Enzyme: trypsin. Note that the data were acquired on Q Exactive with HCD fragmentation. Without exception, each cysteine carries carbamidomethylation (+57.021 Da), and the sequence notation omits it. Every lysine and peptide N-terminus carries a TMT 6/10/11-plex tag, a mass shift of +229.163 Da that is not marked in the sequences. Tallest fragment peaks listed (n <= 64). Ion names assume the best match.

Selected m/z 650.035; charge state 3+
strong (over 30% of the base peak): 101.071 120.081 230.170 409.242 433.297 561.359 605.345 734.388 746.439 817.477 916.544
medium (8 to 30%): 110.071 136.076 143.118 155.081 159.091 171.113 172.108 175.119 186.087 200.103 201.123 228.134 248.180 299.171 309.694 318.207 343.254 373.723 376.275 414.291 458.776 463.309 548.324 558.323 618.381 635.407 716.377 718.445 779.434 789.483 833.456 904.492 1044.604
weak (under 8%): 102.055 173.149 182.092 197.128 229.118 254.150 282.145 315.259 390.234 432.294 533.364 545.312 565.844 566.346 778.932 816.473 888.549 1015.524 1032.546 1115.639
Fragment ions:
817.477: b6
433.297: y2
605.345: y4
746.439: b5
230.170: whole tag
734.388: y5
120.081: immonium F
101.071: immonium Q
916.544: b7
561.359: b3
376.275: y1
414.291: b2
618.381: b4
143.118: internal AV-CO
228.134: internal VQ
833.456: y6
548.324: y3
343.254: b1
904.492: y7
171.113: internal AV
200.103: internal QA
299.171: internal QAV
186.087: internal GQ
716.377: y5-H2O
172.108: internal QA-CO
718.445: a5
1044.604: b8
201.123: internal VE-CO
789.483: a6
315.259: a1
229.118: internal VE
102.055: immonium E
1032.546: y8
1115.639: b9
1015.524: y8-NH3
888.549: a7
533.364: a3
First choice: LAFGQAVQAVEGDGK, probability 0.99
Elemental formula: C81[13C]8H144N20[15N]2O26; Explained intensity: 75%; Bonds covered: 14 of 14; Observed mass: 1947.083 Da